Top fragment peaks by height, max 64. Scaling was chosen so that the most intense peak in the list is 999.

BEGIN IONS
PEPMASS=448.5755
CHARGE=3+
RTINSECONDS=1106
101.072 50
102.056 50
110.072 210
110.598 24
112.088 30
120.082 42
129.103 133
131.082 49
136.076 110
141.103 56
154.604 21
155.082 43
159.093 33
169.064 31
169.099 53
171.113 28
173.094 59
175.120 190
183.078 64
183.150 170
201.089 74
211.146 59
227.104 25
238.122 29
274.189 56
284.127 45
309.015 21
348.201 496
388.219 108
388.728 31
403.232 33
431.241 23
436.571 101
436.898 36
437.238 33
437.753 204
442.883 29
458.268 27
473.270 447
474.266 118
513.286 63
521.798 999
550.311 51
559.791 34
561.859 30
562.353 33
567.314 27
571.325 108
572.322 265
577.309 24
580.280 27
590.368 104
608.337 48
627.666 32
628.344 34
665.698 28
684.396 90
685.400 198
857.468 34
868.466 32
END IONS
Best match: EATPAVMARLER
P(correct): 0.99
Modifications: none
Chemical formula: C56H98N18O18S
Backbone bonds with an ion: 6 of 11
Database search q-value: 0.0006
Source protein: Arginine repressor (argR, A0A8S0W3Y6)
Protein positions: 136-147
Taxon: Acididesulfobacillus acetoxydans
Order not fixed by the main ion series: E1-A2, M7-E11
Ions assigned: a1 = 102.056 | imm R-NH3 = 112.088 | internal PA-CO = 141.103 | internal PA = 169.099 | internal AV = 171.113 | a2 = 173.094 | y1 = 175.120 | b2-H2O = 183.078 | b2 = 201.089 | b3-H2O = 284.127 | y9³⁺ = 348.201 | y6²⁺ = 388.219 | y7²⁺ = 437.753 | y8²⁺ = 473.270 | y9-NH3²⁺ = 513.286 | y9²⁺ = 521.798 | y10²⁺ = 572.322 | y7-NH3 = 857.468

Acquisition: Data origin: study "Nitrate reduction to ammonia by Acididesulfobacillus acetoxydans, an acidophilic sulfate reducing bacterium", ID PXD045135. The specimen is from Acididesulfobacillus acetoxydans. The sample: strain: DSM 29876; material: cells; medium: anoxic basal medium with glycerol and yeast extract; time: mid-exponential phase; treatment: sulfate as electron acceptor (20 mM sulfate). The digest was prepared with trypsin. Data were collected with HCD fragmentation on Orbitrap Exploris 480.